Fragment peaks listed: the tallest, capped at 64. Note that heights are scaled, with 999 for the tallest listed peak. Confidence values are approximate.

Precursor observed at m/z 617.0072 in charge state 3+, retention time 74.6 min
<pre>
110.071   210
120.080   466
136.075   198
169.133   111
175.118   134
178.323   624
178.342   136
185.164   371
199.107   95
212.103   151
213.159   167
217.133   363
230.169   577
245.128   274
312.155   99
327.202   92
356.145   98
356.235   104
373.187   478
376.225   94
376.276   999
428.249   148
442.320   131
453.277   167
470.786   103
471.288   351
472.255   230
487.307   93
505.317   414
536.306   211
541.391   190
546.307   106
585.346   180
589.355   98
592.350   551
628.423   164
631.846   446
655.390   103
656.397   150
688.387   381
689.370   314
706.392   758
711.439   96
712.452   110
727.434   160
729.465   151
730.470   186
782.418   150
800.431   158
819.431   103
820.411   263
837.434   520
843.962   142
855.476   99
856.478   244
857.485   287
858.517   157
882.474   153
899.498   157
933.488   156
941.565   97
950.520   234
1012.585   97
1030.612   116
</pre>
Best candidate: IVNTPFQVLMNSEK[+229.1629] (0.99)
Modified residues: a TMT 6/10/11-plex tag on K14
Monoisotopic mass: 1848.0018 Da
Precursor mass error: -1.1 ppm
Explained intensity: 59%
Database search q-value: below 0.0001
Protein match: Transmembrane 9 superfamily member 4 (TM9SF4, Q92544)
Species: Homo sapiens
Fragment assignments:
<pre>
110.071   210 unassigned
120.080   466 Imm-F
136.075   198 unassigned
169.133   111 unassigned
175.118   134 unassigned
178.323   624 unassigned
178.342   136 unassigned
185.164   371 a2
199.107   95 internal TP
212.103   151 unassigned
213.159   167 b2
217.133   363 internal PF-CO
230.169   577 intact tag
245.128   274 internal PF
312.155   99 unassigned
327.202   92 b3
356.145   98 unassigned
356.235   104 unassigned
373.187   478 internal PFQ
376.225   94 unassigned
376.276   999 y1
428.249   148 b4
442.320   131 unassigned
453.277   167 unassigned
470.786   103 unassigned
471.288   351 unassigned
472.255   230 internal PFQV
487.307   93 y2-H2O
505.317   414 y2
536.306   211 unassigned
541.391   190 unassigned
546.307   106 unassigned
585.346   180 unassigned
589.355   98 unassigned
592.350   551 y3
628.423   164 unassigned
631.846   446 unassigned
655.390   103 unassigned
656.397   150 unassigned
688.387   381 y4-H2O
689.370   314 y4-NH3
706.392   758 y4
711.439   96 unassigned
712.452   110 unassigned
727.434   160 unassigned
729.465   151 unassigned
730.470   186 unassigned
782.418   150 b7-H2O
800.431   158 b7
819.431   103 y5-H2O
820.411   263 y5-NH3
837.434   520 y5
843.962   142 unassigned
855.476   99 unassigned
856.478   244 unassigned
857.485   287 unassigned
858.517   157 unassigned
882.474   153 b8-NH3
899.498   157 b8
933.488   156 y6-NH3
941.565   97 unassigned
950.520   234 y6
1012.585   97 b9
1030.612   116 unassigned
</pre>

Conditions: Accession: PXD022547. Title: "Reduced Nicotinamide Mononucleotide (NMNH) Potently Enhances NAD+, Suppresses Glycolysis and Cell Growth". The biological material was derived from Homo sapiens. Experimental condition: material: cultured cells. The digestion used trypsin. Setup: Orbitrap Fusion Lumos, HCD.